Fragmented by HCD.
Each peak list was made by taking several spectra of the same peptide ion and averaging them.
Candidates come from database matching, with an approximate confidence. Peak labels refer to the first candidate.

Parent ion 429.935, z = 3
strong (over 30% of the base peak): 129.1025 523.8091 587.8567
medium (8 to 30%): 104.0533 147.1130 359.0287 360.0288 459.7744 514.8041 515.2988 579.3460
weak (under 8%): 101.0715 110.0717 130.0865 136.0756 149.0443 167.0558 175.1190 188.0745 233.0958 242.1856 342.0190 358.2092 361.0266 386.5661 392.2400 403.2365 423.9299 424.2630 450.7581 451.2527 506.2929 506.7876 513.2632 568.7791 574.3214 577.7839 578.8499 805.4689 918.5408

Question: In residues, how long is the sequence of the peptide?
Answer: Peptide length = 11 residues.

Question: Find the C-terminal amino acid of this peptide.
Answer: Lysine [K].

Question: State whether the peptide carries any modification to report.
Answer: No, nothing to report.

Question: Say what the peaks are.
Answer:
* 101.0715 = imm. Q
* 129.1025 = y1-H2O
* 130.0865 = y1-NH3
* 136.0756 = imm. Y
* 147.1130 = y1
* 242.1856 = b2
* 358.2092 = y4
* 392.2400 = y10+++
* 403.2365 = y7++
* 423.9299 = parent-H2O+++
* 424.2630 = parent-NH3+++
* 459.7744 = y8++
* 515.2988 = y9-NH3++
* 523.8091 = y9++
* 579.3460 = y10-NH3++
* 587.8567 = y10++
* 805.4689 = y7

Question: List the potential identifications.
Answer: IKQLYRKPGGK 0.99